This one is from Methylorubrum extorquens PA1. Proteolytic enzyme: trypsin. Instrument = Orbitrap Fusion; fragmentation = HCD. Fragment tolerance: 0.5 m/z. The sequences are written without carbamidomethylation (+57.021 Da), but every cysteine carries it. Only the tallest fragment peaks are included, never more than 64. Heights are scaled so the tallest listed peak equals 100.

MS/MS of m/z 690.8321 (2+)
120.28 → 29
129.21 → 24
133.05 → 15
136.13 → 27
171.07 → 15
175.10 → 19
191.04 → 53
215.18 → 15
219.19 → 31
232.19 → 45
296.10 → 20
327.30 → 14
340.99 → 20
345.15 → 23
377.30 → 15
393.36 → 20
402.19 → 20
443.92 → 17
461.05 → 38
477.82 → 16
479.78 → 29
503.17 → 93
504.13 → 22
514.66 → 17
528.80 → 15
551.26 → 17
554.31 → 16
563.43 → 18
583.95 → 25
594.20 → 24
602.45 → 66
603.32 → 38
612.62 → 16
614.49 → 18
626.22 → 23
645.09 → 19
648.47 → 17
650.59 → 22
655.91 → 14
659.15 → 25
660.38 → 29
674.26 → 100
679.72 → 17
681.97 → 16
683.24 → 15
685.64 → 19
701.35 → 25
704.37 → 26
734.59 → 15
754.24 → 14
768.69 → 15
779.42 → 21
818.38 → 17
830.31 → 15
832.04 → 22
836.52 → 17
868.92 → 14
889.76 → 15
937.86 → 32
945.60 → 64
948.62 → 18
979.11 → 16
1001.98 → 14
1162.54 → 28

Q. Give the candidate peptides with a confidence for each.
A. AFGCDEVVTGIGR
Certainty: secure, 99%

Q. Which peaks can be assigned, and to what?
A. 503.17 = y5, 602.45 = y6, 945.60 = y9, 191.04 = a2, 232.19 = y2, 219.19 = b2, 120.28 = Imm-F, 1162.54 = y11, 701.35 = y7, 345.15 = y3, 504.13 = y5 13C, 779.42 = b7, 402.19 = y4, 175.10 = y1, 551.26 = b5, 681.97 = precursor-H2O++, 215.18 = y2-NH3, 830.31 = y8, 327.30 = y3-H2O

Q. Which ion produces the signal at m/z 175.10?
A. m/z 175.10 is due to y1, that is, the last residue (R), charge 1+.

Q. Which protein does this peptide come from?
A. Amidohydrolase (KEC54_15155, A0AAX3W9A0), residues 44 to 56 (other genes whose proteins hold it: 2).

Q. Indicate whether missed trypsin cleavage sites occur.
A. Missed cleavages: none.

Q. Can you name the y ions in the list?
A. y1, y2, y3, y4, y5, y6, y7, y8, y9 and y11.